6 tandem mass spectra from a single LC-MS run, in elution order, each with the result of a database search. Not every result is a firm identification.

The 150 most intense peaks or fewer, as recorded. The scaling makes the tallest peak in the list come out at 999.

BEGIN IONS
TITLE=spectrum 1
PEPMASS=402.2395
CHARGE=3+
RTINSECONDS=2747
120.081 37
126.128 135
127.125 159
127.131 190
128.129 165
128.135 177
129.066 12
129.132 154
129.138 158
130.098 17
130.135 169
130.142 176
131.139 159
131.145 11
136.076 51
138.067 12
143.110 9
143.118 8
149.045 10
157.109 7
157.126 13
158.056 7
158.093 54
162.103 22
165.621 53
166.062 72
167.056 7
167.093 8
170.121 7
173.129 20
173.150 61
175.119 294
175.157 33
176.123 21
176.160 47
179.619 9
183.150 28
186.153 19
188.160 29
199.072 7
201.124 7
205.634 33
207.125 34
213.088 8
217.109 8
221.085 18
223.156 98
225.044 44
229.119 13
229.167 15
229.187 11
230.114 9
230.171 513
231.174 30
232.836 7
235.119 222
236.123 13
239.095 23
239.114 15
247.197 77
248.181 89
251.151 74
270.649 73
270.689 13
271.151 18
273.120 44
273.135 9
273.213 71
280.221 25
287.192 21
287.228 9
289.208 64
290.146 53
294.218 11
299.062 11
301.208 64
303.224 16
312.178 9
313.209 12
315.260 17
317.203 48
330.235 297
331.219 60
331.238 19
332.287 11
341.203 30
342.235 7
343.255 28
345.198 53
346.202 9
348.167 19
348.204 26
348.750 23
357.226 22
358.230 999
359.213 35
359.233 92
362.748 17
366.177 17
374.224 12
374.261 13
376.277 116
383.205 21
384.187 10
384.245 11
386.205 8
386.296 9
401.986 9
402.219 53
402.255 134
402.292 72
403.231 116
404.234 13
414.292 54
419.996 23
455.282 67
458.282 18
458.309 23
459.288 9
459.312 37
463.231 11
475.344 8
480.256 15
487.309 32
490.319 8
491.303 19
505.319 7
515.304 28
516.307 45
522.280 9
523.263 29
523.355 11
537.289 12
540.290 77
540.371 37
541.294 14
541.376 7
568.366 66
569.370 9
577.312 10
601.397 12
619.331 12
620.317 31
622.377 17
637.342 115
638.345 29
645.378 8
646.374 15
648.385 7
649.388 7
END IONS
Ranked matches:
#1 [TMT6plex]-QPLPHIDR (99%)
Mods: a TMT 6/10/11-plex tag on the N-terminus | Precursor error: +3.3 ppm | Share of listed intensity explained: 66% | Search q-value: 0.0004 | Protein: CBP80/20-dependent translation initiation factor (Ctif, Q6PEE2) | Taxon: Mus musculus
Interpreted peaks:
reporter ion	126.128
reporter ion	127.125
reporter ion	127.131
reporter ion	128.129
reporter ion	128.135
reporter ion	129.132
reporter ion	129.138
reporter ion	130.135
reporter ion	130.142
reporter ion	131.139
reporter ion	131.145
y1-H2O	157.109
y1-NH3	158.093
y1	175.119
y1 isotope	176.123
ID-CO internal	201.124
PH-CO internal	207.125
HI-CO internal	223.156
ID internal	229.119
intact tag	230.171
intact tag isotope	231.174
PH internal	235.119
PH internal isotope	236.123
HI internal	251.151
y4^2+	270.649
y4^2+ isotope	271.151
y2-NH3	273.120
y2	290.146
a1	330.235
a1 isotope	331.238
LPH internal	348.204
b1	358.230
b1 isotope	359.233
HID internal	366.177
y3-NH3	386.205
b2	455.282
b6^2+	458.282
PHID internal	463.231
y4-H2O	522.280
y4-NH3	523.263
y4	540.290
a3	540.371
y4 isotope	541.294
a3 isotope	541.376
b3	568.366
b3 isotope	569.370
y5-H2O	619.331
y5-NH3	620.317
y5	637.342
y5 isotope	638.345

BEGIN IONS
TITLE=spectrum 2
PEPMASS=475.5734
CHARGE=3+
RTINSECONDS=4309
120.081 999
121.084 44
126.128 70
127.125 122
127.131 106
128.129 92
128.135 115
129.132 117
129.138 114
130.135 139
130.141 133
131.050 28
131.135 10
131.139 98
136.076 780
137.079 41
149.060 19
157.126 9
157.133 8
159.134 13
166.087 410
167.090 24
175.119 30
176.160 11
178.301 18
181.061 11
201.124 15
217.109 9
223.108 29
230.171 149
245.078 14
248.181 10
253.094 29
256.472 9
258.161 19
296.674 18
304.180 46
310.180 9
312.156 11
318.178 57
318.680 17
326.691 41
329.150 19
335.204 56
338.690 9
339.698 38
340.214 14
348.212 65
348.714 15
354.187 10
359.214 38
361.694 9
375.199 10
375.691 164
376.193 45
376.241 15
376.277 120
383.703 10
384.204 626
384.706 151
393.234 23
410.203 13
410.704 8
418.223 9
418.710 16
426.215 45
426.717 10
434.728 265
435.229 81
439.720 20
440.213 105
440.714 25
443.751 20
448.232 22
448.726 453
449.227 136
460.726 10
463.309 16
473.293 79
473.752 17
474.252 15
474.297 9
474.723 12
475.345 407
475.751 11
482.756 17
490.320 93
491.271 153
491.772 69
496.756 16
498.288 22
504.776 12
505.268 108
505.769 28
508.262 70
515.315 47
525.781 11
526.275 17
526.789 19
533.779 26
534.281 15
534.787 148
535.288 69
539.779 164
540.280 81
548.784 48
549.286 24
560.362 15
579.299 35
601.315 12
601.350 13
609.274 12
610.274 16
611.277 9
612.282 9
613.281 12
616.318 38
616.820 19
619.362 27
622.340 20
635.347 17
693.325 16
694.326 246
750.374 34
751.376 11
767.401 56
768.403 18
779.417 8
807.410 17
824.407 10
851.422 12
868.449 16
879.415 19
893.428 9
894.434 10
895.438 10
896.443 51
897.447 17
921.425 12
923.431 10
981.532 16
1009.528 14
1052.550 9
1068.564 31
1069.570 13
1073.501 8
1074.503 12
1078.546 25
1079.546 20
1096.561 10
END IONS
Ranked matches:
#1 [TMT6plex]-ERHDELSYF (99%)
Mods: a TMT 6/10/11-plex tag on the N-terminus | Precursor error: +3.4 ppm | Share of listed intensity explained: 68% | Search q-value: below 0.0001 | Protein: Cystatin-B (Cstb, Q62426) | Taxon: Mus musculus
Interpreted peaks:
imm. F	120.081
imm. F isotope	121.084
reporter ion	126.128
reporter ion	127.125
reporter ion	127.131
reporter ion	128.129
reporter ion	128.135
reporter ion	129.132
reporter ion	129.138
reporter ion	130.135
reporter ion	130.141
reporter ion	131.135
reporter ion	131.139
imm. Y	136.076
imm. Y isotope	137.079
y1	166.087
y1 isotope	167.090
LS internal	201.124
intact tag	230.171
DE internal	245.078
HD internal	253.094
b2^2+	258.161
b3-NH3^2+	318.178
b3-NH3^2+ isotope	318.680
b3^2+	326.691
y2	329.150
b1	359.214
b4-H2O^2+	375.199
b4-NH3^2+	375.691
b4-NH3^2+ isotope	376.193
b4^2+	384.204
b4^2+ isotope	384.706
b5-H2O^2+	439.720
b5-NH3^2+	440.213
b5-NH3^2+ isotope	440.714
b5^2+	448.726
b5^2+ isotope	449.227
b6-NH3^2+	496.756
b2-NH3	498.288
b6^2+	505.268
b6^2+ isotope	505.769
b2	515.315
b7-H2O^2+	539.779
b7-H2O^2+ isotope	540.280
b7^2+	548.784
b7^2+ isotope	549.286
b3-NH3	635.347
b4-NH3	750.374
b4-NH3 isotope	751.376
b4	767.401
b4 isotope	768.403
a5	868.449
b5-NH3	879.415
b5	896.443
b5 isotope	897.447
a6	981.532
b6	1009.528
a7	1068.564
a7 isotope	1069.570
b7-H2O	1078.546
b7-H2O isotope	1079.546
b7	1096.561
Likely also present: [TMT6plex]-YDADLENK[TMT6plex] [z=3] - y1 376.277, y2 490.320, b2 508.262, b3 579.299, y3 619.362, b4 694.326, b5 807.410

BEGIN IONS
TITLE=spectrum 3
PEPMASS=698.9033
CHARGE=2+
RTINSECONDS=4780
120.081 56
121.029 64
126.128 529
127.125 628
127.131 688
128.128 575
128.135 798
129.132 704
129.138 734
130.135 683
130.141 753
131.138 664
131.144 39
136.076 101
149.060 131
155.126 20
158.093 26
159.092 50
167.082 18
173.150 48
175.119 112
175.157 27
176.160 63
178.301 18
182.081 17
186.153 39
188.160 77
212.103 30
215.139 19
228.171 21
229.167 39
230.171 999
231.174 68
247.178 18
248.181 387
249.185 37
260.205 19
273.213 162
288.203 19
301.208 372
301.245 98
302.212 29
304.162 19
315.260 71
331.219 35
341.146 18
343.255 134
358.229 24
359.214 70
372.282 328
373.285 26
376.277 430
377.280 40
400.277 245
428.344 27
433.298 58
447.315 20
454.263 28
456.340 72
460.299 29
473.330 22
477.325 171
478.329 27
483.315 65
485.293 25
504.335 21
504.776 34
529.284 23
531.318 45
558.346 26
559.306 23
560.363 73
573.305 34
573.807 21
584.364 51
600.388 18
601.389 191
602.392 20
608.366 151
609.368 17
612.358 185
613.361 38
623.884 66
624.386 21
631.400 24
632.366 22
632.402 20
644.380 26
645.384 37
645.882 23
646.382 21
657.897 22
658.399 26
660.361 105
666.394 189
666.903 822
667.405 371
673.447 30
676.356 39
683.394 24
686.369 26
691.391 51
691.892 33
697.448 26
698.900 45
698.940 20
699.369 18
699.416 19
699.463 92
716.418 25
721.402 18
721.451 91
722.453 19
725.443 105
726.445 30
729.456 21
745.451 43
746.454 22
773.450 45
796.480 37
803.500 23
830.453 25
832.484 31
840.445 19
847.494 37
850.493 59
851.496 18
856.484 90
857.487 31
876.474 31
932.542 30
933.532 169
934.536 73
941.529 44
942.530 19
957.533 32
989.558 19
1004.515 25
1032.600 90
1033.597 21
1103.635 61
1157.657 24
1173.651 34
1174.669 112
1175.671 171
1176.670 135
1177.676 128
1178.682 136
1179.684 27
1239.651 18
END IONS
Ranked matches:
#1 [TMT6plex]-AVM[Oxidation]EIMTK[TMT6plex] (99%)
Mods: a TMT 6/10/11-plex tag on the N-terminus, oxidation on M3 and a TMT 6/10/11-plex tag on K8 | Precursor error: +3.5 ppm | Share of listed intensity explained: 71% | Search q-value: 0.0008 | Protein: Endophilin-A1 (Sh3gl2, Q62420) | Taxon: Mus musculus
Interpreted peaks:
reporter ion	126.128
reporter ion	127.125
reporter ion	127.131
reporter ion	128.128
reporter ion	128.135
reporter ion	129.132
reporter ion	129.138
reporter ion	130.135
reporter ion	130.141
reporter ion	131.138
reporter ion	131.144
intact tag	230.171
intact tag isotope	231.174
a1	273.213
b1	301.208
b1 isotope	302.212
a2	372.282
a2 isotope	373.285
y1	376.277
y1 isotope	377.280
b2	400.277
y2-NH3	460.299
y2	477.325
y2 isotope	478.329
b3-CH4SO	483.315
y3	608.366
y3 isotope	609.368
b4-CH4SO	612.358
b4-CH4SO isotope	613.361
parent-CH4SO^2+	666.903
parent-CH4SO^2+ isotope	667.405
b4	676.356
parent^2+	698.900
y4	721.451
y4 isotope	722.453
b5-CH4SO	725.443
b5-CH4SO isotope	726.445
y5-H2O	832.484
y5	850.493
y5 isotope	851.496
b6-CH4SO	856.484
b6-CH4SO isotope	857.487
y6-CH4SO	933.532
y6-CH4SO isotope	934.536
b7-CH4SO	957.533
y7-CH4SO	1032.600
y7-CH4SO isotope	1033.597

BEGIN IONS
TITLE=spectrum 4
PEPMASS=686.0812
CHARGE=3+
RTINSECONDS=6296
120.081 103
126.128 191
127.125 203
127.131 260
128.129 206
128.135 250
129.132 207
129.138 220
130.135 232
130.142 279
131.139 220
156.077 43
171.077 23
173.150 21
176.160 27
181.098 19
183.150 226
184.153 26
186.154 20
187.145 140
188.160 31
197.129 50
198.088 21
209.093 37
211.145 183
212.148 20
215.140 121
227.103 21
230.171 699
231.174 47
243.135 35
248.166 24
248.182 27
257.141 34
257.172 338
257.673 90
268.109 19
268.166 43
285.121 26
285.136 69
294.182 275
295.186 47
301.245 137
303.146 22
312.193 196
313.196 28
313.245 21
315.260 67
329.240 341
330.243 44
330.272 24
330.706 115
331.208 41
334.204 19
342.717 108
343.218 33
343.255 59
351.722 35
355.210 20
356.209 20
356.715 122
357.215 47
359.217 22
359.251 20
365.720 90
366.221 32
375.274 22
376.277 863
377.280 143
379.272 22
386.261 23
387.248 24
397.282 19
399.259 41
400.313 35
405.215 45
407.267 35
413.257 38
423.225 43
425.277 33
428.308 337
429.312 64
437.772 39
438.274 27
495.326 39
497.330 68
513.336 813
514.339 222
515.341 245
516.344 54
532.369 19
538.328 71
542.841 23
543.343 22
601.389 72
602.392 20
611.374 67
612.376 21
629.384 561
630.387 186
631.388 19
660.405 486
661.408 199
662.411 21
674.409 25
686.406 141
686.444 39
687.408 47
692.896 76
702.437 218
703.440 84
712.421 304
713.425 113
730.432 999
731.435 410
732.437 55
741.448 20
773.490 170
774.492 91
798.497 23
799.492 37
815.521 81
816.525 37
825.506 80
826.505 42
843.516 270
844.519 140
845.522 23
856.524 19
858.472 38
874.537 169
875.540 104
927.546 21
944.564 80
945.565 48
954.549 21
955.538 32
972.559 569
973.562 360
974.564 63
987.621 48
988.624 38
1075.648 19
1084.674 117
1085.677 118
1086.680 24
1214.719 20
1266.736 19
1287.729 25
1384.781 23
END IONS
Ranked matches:
#1 [TMT6plex]-VVSNTIEPLTLFHK[TMT6plex] (99%)
Mods: a TMT 6/10/11-plex tag on the N-terminus and a TMT 6/10/11-plex tag on K14 | Precursor error: +4.1 ppm | Share of listed intensity explained: 88% | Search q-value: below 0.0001 | Protein: Microtubule-associated protein 1A (Map1a, Q9QYR6) | Taxon: Mus musculus
Interpreted peaks:
imm. F	120.081
reporter ion	126.128
reporter ion	127.125
reporter ion	127.131
reporter ion	128.129
reporter ion	128.135
reporter ion	129.132
reporter ion	129.138
reporter ion	130.135
reporter ion	130.142
reporter ion	131.139
PL-CO internal	183.150
PL-CO internal isotope	184.153
TI-CO internal	187.145
TI-H2O internal	197.129
EP-H2O internal	209.093
PL internal	211.145
PL internal isotope	212.148
TI internal	215.140
EP internal	227.103
intact tag	230.171
intact tag isotope	231.174
IE internal	243.135
FH-CO internal	257.141
y2^2+	257.172
y2^2+ isotope	257.673
FH internal	285.136
PLT-H2O internal	294.182
PLT-H2O internal isotope	295.186
a1	301.245
PLT internal	312.193
PLT internal isotope	313.196
b1	329.240
b1 isotope	330.243
y3^2+	330.706
y3^2+ isotope	331.208
y1-NH3	359.251
y1	376.277
y1 isotope	377.280
y4^2+	387.248
a2	400.313
PLTL internal	425.277
b2	428.308
b2 isotope	429.312
y5^2+	437.772
y5^2+ isotope	438.274
y2-H2O	495.326
b3-H2O	497.330
y2	513.336
y2 isotope	514.339
b3	515.341
b3 isotope	516.344
y7^2+	542.841
y7^2+ isotope	543.343
a4	601.389
a4 isotope	602.392
b4-H2O	611.374
b4-H2O isotope	612.376
b4	629.384
b4 isotope	630.387
b4 2nd isotope	631.388
y3	660.405
y3 isotope	661.408
y3 2nd isotope	662.411
a5	702.437
a5 isotope	703.440
b5-H2O	712.421
b5-H2O isotope	713.425
b5	730.432
b5 isotope	731.435
b5 2nd isotope	732.437
y4	773.490
y4 isotope	774.492
a6	815.521
a6 isotope	816.525
b6-H2O	825.506
b6-H2O isotope	826.505
b6	843.516
b6 isotope	844.519
b6 2nd isotope	845.522
y5-H2O	856.524
y5	874.537
y5 isotope	875.540
a7	944.564
a7 isotope	945.565
b7-H2O	954.549
b7-NH3	955.538
b7	972.559
b7 isotope	973.562
b7 2nd isotope	974.564
y6	987.621
y6 isotope	988.624
y7	1084.674
y7 isotope	1085.677
y7 2nd isotope	1086.680
Likely also present: [TMT6plex]-IPSFPPDLGFPERK[TMT6plex] [z=3] - b4 674.409, y7 1075.648, y9 1287.729, y10 1384.781

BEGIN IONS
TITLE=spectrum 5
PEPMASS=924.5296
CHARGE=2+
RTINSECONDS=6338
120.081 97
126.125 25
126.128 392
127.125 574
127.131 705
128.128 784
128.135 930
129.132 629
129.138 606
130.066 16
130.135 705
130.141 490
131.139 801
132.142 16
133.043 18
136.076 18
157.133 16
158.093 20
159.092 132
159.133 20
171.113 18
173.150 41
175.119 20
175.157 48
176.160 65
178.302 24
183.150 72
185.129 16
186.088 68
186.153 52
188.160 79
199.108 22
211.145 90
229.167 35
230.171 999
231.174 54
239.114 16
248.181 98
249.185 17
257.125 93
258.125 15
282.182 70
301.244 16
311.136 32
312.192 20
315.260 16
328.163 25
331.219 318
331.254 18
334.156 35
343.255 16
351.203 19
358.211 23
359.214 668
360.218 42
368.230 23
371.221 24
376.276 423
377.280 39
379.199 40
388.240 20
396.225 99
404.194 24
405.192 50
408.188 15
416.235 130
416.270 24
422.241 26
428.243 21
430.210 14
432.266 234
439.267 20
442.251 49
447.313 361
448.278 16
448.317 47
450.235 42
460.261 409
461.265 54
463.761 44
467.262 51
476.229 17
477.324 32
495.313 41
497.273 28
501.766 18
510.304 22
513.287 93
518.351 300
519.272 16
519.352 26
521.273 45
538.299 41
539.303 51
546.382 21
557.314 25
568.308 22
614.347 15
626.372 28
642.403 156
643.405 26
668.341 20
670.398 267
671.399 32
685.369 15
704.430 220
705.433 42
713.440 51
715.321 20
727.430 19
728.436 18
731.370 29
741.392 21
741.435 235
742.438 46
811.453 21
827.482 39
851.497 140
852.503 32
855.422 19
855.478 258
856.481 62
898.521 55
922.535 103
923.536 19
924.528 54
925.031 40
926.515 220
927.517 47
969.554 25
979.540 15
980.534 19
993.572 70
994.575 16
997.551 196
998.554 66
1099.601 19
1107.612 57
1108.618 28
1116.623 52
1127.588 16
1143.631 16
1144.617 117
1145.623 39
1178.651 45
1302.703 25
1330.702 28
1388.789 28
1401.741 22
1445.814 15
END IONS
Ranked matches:
#1 [TMT6plex]-ETPLANAAFWAAK[TMT6plex] (99%)
Mods: a TMT 6/10/11-plex tag on the N-terminus and a TMT 6/10/11-plex tag on K13 | Precursor error: +5.4 ppm | Share of listed intensity explained: 89% | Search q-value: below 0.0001 | Protein: Ankyrin repeat domain 29 (Ankrd29, D3YVV3) | Taxon: Mus musculus
Interpreted peaks:
imm. F	120.081
reporter ion	126.125
reporter ion	126.128
reporter ion	127.125
reporter ion	127.131
reporter ion	128.128
reporter ion	128.135
reporter ion	129.132
reporter ion	129.138
reporter ion	130.135
reporter ion	130.141
reporter ion	131.139
reporter ion isotope	132.142
LA-CO internal	157.133
AN-CO internal	158.093
imm. W	159.092
TP-CO internal	171.113
PL-CO internal	183.150
LA internal	185.129
AN internal	186.088
TP internal	199.108
PL internal	211.145
intact tag	230.171
intact tag isotope	231.174
ANA internal	257.125
WA internal	258.125
PLA internal	282.182
TPL internal	312.192
ANAA internal	328.163
a1	331.219
FW internal	334.156
b1	359.214
b1 isotope	360.218
y1	376.276
y1 isotope	377.280
PLAN internal	396.225
NAAF internal	404.194
AFW internal	405.192
a2	432.266
b2-H2O	442.251
y2	447.313
y2 isotope	448.317
b2	460.261
b2 isotope	461.265
PLANA internal	467.262
AAFW internal	476.229
y3	518.351
y3 isotope	519.352
PLANAA internal	538.299
b3-H2O	539.303
b3	557.314
a4	642.403
a4 isotope	643.405
b4	670.398
b4 isotope	671.399
y4	704.430
y4 isotope	705.433
a5	713.440
b5	741.435
b5 isotope	742.438
a6	827.482
y5	851.497
y5 isotope	852.503
b6	855.478
b6 isotope	856.481
a7	898.521
y6	922.535
y6 isotope	923.536
parent^2+	924.528
parent^2+ isotope	925.031
b7	926.515
b7 isotope	927.517
a8	969.554
b8-H2O	979.540
b8-NH3	980.534
y7	993.572
y7 isotope	994.575
b8	997.551
b8 isotope	998.554
y8	1107.612
y8 isotope	1108.618
a9	1116.623
b9-NH3	1127.588
b9	1144.617
b9 isotope	1145.623
y9	1178.651
a10	1302.703
b10	1330.702
y11	1388.789
b11	1401.741

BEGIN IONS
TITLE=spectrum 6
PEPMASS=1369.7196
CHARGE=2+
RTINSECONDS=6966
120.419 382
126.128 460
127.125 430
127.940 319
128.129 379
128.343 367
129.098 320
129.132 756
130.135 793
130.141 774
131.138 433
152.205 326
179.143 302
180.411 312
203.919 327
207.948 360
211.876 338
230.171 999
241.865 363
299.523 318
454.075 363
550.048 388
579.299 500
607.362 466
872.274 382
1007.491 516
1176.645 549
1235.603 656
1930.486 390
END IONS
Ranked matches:
#1 [TMT6plex]-YGELEEGIDVLDADGNLVGSSK[TMT6plex] (60%)
Interpreted peaks:
reporter ion	126.128
reporter ion	127.125
reporter ion	128.129
reporter ion	129.132
reporter ion	130.135
reporter ion	130.141
reporter ion	131.138
intact tag	230.171
b3	579.299
y4	607.362
b7	1007.491
y10	1176.645
b9	1235.603

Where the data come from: This sample is of Mus musculus origin. The sample: material: spinal cord, Triton X-100 insoluble fraction; extract: 0.5% Triton X-100 insoluble fraction. Digestion of the proteins employed trypsin. Instrument for these spectra: Orbitrap Fusion Lumos.